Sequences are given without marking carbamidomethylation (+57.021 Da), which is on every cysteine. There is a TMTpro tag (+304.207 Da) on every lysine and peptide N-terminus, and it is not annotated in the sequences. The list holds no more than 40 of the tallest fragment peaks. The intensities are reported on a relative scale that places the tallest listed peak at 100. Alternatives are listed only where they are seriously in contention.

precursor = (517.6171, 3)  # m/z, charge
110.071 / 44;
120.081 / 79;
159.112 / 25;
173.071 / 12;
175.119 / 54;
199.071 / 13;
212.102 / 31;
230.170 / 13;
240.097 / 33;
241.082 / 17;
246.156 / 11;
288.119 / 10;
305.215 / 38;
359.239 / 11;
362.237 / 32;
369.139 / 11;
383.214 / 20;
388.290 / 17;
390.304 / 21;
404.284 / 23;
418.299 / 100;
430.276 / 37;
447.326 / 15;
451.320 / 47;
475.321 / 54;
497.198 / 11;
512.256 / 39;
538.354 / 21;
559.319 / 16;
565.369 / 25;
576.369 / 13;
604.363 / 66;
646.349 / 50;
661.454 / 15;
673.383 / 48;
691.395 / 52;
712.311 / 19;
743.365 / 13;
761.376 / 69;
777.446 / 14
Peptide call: GLESVDSEALAR, probability 0.99
PTMs: only the fixed ones | Calculated monoisotopic mass: 1549.8272 Da | Explained intensity: 48% | Cleavages seen: 11 of 11 | Source protein: Formin-like protein 3 (FMNL3, Q8IVF7) | Species: Homo sapiens | Stretches of unproven order: none
Marked peaks:
761.376 y7
604.363 b3
475.321 b2
175.119 y1
691.395 b4
646.349 y6
673.383 b4-H2O
305.215 whole tag
430.276 y4
362.237 b1
559.319 y5
447.326 a2
743.365 y7-H2O
576.369 a3
359.239 y3
246.156 y2
288.119 int(SEA)

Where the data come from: The sample under study is from Homo sapiens. Conditions of this sample: material: cells. The protein sample was treated with trypsin for digestion. Spectra were acquired by HCD fragmentation.